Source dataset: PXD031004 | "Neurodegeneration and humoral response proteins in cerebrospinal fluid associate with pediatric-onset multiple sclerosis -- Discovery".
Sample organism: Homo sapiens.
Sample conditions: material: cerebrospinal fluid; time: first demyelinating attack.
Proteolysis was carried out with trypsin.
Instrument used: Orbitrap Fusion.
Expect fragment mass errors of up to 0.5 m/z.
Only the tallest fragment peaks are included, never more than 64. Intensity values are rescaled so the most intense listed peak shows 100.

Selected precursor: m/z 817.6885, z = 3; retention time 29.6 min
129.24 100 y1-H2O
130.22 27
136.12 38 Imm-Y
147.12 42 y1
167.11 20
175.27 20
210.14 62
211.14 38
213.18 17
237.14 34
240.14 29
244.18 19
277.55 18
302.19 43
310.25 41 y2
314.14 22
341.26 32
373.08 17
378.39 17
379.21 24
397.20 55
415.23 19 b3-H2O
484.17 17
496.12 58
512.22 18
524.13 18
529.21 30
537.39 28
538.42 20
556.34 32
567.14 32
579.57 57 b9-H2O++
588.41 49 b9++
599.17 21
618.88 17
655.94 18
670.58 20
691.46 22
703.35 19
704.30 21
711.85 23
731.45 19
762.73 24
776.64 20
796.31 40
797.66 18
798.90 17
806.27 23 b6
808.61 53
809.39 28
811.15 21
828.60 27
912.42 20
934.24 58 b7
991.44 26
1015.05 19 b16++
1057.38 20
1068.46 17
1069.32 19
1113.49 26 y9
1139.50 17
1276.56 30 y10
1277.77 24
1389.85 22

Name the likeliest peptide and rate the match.
1. ERM(ox)DEEQKLYTDDEDDIYK [confident]

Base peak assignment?
m/z 129.24 corresponds to y1-H2O, i.e. the last residue (K), charge 1+ after loss of water.

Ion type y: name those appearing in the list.
y1, y2, y9 and y10.